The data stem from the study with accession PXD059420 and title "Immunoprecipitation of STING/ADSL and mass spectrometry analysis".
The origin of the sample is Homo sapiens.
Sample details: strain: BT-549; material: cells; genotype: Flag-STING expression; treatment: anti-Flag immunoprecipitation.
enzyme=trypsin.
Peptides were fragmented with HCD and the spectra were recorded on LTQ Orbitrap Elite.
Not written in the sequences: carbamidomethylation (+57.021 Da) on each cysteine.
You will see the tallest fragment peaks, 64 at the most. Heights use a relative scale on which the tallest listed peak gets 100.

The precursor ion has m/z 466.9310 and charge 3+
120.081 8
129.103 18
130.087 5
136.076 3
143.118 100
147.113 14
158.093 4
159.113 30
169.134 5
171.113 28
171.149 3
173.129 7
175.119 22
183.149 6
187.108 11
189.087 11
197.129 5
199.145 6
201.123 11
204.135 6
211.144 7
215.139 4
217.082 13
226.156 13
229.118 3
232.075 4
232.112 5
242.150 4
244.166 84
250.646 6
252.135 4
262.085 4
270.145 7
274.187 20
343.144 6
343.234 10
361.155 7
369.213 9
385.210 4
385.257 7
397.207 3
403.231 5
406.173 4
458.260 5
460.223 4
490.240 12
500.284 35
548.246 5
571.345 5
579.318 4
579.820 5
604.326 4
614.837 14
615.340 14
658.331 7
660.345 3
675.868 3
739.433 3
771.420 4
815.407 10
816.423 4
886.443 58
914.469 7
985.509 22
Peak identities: 147.113 [y1], 244.166 [y2], 343.234 [y3], 458.260 [y4], 571.345 [y5], 739.433 [y7], 579.318 [y10++], 614.837 [y11++], 171.113 [b2], 242.150 [b3], 660.345 [b6], 129.103 [y1-H2O], 130.087 [y1-NH3], 226.156 [y2-H2O], 143.118 [a2], 397.207 [internal-DPAL], 490.240 [internal-AFRD], 120.081 [F immonium], 579.820 [y10++ iso1], 615.340 [y11++ iso1]
Hits:
1. GLAFRDPALDVPK | firm
Formula: C64H103N17O18 | Precursor mass error: +3.2 ppm | Explained intensity: 46% | Bonds covered: 8 of 12 | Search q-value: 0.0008 | Protein: Inhibitor of nuclear factor kappa-B kinase subunit epsilon (IKBKE, Q14164) | Organism: Homo sapiens | Measured neutral mass: 1397.771 Da | Stretches of unproven order: G1-L2, F4-D6, P7-A8